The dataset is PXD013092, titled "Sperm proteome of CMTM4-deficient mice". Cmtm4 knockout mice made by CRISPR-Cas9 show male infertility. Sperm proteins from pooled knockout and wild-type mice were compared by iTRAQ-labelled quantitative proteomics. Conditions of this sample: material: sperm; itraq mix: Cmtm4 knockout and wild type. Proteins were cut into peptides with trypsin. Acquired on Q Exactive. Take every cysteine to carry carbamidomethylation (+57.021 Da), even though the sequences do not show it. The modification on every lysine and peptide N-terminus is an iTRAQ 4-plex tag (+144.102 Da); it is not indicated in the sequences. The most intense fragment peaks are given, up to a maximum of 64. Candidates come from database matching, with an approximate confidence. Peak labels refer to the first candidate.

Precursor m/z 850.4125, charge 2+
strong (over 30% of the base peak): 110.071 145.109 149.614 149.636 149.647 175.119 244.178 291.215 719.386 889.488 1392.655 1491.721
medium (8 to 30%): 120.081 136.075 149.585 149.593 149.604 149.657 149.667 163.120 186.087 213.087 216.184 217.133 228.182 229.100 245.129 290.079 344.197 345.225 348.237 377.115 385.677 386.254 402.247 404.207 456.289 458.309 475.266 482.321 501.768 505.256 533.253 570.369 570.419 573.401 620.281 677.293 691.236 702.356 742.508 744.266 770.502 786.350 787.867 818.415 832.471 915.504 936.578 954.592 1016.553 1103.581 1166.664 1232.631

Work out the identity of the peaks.
175.119 [y1+], 475.266 [y4+], 719.386 [y6+], 832.471 [y7+], 244.178 [b1+], 404.207 [b2+], 533.253 [b3+], 620.281 [b4+], 702.356 [y6-NH3+], 915.504 [y8-CH4SO+], 1016.553 [y9-CH4SO+], 1103.581 [y10-CH4SO+], 1232.631 [y11-CH4SO+], 1392.655 [y12-CH4SO+], 216.184 [a1+], 505.256 [a3+], 818.415 [prec-CH4SO++], 344.197 [int(PFV)], 377.115 [int(CES)], 120.081 [Imm-F], 145.109 [cleaved tag]

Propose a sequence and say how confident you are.
1. VCESTM(ox)LPFVSNR: high, 99%